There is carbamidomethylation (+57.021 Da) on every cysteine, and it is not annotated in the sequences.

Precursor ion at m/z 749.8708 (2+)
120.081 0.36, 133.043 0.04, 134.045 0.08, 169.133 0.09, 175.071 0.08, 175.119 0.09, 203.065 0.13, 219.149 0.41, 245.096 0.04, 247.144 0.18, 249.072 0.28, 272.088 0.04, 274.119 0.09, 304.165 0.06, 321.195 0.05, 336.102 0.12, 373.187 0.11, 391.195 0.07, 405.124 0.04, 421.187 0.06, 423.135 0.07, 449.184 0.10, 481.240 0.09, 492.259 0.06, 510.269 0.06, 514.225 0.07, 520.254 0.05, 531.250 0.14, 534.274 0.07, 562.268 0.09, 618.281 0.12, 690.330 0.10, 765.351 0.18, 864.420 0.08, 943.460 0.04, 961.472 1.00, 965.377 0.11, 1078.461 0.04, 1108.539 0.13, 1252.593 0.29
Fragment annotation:
mz,ion
175.119,y1 +R
531.250,y5
618.281,y6 +S
765.351,y7 +F
864.420,y8 +V
961.472,y9 +P
481.240,y9^2
1108.539,y10 +F
1252.593,y12 +GS
247.144,b2 +FV
304.165,b3 +G
391.195,b4 +S
514.225,y5-NH3
943.460,y9-H2O
373.187,b4-H2O
520.254,b5-H2O
219.149,a2
120.081,immonium F
Proposed peptides:
1. FVGSFPVFSPSGDR (0.99)
Modifications: none | Mass error: +1.2 ppm | Matched intensity: 65% | Bonds covered: 9 of 13 | Organism: Glycine max | Observed mass: 1497.727 Da
Probable second peptide in the scan: FGPM(ox)IQCDLSSDD (2+, m/z 750.80): y1 134.045, y2 249.072, y3 336.102, y4 423.135, b4 449.184, b5 562.268, b6 690.330, b8 965.377, b9 1078.461

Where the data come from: The study tests bulk oilseed protein isolates from rapeseed, cottonseed and soybean as cheap replacements for recombinant albumin in serum-free media for bovine muscle stem cells. The isolates were characterized by shotgun proteomics to relate their protein composition to their function in culture. Recorded for this sample: organism: Glycine max; material: soybean protein isolate; extract: alkaline extraction, acid precipitation, soluble at pH 7.2, ultrafiltration 3 kDa. The sample was digested using trypsin. The measurements used Orbitrap Exploris 480 as the mass spectrometer and HCD for fragmentation.